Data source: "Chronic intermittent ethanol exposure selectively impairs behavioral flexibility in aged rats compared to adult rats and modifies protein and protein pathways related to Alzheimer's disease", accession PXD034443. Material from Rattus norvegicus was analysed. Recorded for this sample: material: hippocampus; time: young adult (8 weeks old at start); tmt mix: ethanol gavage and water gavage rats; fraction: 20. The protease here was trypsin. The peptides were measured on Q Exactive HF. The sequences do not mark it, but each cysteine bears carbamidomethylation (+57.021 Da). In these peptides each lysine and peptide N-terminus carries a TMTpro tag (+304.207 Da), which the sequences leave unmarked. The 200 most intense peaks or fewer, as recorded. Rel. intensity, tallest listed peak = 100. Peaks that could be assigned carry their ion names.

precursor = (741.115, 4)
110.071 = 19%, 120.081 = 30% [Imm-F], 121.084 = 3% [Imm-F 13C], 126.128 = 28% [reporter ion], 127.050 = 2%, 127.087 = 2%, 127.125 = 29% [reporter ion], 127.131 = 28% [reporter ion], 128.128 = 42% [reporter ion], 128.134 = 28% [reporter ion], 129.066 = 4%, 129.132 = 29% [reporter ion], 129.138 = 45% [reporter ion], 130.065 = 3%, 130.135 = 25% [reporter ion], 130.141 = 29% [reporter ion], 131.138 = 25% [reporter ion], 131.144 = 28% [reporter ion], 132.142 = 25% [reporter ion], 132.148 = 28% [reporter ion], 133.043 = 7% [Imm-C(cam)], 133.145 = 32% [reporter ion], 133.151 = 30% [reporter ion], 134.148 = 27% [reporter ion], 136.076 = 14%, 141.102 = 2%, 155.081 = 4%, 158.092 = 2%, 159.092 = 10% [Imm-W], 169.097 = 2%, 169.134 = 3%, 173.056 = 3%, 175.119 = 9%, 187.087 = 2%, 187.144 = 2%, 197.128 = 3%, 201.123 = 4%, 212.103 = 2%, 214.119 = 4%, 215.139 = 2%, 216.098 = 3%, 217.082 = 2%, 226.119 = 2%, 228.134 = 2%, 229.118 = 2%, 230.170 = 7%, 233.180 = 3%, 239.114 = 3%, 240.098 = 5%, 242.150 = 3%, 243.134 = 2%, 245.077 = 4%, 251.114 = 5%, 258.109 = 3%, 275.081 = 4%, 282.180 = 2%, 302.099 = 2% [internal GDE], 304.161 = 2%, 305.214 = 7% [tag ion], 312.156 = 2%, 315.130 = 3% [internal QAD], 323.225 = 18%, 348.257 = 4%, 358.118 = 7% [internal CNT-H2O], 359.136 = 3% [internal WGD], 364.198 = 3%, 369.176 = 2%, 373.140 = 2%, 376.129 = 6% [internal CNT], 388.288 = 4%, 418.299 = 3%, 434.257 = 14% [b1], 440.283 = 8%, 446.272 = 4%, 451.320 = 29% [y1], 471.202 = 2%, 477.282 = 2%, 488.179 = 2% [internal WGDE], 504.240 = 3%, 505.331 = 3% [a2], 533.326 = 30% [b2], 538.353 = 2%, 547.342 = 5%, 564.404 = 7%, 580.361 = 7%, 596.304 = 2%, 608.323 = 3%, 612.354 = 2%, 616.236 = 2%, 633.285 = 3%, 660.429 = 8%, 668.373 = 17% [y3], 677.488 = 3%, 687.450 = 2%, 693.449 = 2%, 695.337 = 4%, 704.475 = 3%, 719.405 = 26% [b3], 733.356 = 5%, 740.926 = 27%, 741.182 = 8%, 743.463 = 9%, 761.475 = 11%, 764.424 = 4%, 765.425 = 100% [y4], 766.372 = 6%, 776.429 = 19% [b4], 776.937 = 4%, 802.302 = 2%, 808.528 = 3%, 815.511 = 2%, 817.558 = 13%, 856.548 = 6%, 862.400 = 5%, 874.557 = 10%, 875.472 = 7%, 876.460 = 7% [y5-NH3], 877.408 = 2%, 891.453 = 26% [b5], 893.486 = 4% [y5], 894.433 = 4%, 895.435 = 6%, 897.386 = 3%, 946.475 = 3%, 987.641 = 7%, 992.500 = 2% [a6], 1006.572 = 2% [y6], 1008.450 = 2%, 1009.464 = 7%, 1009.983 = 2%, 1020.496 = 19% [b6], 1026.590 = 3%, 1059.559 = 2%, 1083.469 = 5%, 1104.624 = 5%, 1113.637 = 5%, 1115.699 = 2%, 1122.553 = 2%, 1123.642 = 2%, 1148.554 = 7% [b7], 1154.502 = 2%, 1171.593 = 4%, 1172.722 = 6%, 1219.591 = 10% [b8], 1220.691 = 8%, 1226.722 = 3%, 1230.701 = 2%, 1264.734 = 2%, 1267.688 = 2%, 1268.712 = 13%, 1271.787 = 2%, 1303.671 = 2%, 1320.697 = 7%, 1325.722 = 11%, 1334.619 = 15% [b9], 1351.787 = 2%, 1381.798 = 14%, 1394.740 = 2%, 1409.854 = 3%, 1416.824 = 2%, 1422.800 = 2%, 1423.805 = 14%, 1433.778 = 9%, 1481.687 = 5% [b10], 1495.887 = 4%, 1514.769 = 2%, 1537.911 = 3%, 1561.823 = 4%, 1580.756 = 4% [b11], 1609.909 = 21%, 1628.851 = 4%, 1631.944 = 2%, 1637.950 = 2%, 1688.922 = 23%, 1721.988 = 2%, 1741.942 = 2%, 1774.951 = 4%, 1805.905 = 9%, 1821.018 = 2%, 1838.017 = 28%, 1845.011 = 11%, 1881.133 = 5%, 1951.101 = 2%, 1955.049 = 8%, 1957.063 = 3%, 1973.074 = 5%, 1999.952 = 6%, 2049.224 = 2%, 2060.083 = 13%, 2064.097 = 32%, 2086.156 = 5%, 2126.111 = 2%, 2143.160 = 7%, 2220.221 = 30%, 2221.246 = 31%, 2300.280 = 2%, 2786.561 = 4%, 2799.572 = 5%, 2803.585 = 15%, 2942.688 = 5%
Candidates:
* EVWGDEQADFVCNTLQPGCK - 0.99
Mods: only the fixed ones | Chemical formula: C116[13C]14H199N29[15N]4O41S2 | Calculated mass: 2960.4294 Da | Explained intensity: 52% | Protein match: Gap junction beta-2 protein (Gjb2, P21994) | Position in protein: 42-61 | Organism: Rattus norvegicus | Neutral mass: 2960.431 Da
Probable second peptide in the scan: EILTLLQGVHQGTGFQDIPKR, 4+, precursor 740.43. Ions: y1 175.119, b2 547.342, b3 660.429, y3 704.475, b4 761.475, y4 817.558, b5 874.557, b6 987.641, b7 1115.699, b8 1172.722, y8 1264.734, b9 1271.787, y10 1422.800